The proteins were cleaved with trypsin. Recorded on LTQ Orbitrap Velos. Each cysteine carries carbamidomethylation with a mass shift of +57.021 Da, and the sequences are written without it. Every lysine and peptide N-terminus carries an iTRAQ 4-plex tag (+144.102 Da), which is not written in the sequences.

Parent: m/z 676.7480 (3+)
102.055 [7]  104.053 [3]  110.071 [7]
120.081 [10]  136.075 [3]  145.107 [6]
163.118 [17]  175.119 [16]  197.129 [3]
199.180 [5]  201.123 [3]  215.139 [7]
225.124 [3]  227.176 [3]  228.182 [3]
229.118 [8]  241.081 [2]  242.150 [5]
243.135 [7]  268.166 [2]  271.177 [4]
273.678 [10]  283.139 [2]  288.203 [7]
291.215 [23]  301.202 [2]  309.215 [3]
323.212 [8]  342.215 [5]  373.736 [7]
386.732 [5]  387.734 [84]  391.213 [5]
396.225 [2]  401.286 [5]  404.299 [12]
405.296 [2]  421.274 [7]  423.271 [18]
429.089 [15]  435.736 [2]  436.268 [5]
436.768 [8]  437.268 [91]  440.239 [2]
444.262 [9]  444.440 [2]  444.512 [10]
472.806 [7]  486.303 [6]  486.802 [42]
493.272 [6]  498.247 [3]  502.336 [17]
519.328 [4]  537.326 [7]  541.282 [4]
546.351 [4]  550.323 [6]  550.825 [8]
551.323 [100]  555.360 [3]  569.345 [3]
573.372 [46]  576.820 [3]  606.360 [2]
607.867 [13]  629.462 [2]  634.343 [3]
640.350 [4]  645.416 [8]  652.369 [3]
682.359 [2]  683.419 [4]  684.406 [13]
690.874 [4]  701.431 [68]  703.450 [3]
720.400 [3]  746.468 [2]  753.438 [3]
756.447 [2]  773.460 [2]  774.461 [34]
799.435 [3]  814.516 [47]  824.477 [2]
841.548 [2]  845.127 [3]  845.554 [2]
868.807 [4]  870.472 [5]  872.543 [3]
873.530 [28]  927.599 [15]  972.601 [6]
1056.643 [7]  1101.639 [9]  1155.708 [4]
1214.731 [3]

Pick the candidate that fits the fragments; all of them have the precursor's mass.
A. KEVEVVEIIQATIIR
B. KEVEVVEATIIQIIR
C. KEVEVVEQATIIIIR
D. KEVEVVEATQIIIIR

Result: A, KEVEVVEIIQATIIR. Matches among the b and y ions: 24 for A, 18 for B, 18 for C and 18 for D.

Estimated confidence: 99%
Identified fragments: 551.323 is b7++ | 437.268 is b5++ | 387.734 is b4++ | 701.431 is y6 | 814.516 is y7 | 573.372 is y5 | 486.802 is b6++ | 774.461 is b4 | 873.530 is b5 | 502.336 is y4 | 175.119 is y1 | 927.599 is y8 | 684.406 is y6-NH3 | 607.867 is b8++ | 273.678 is b2++ | 1101.639 is b7 | 645.416 is b3 | 323.212 is b3++ | 229.118 is internal EV | 288.203 is y2 | 102.055 is imm E | 243.135 is internal EI | 1056.643 is y9 | 215.139 is internal TI | 972.601 is b6 | 242.150 is internal IQ | 342.215 is y6-H2O++ | 199.180 is internal II-CO | 401.286 is y3 | 271.177 is y2-NH3 | 683.419 is y6-H2O | 546.351 is b2 | 1155.708 is y10 | 201.123 is internal EV-CO | 225.124 is internal EI-H2O | 197.129 is internal TI-H2O | 227.176 is internal II | 1214.731 is b8 | 555.360 is y5-H2O | 756.447 is b4-H2O | 746.468 is a4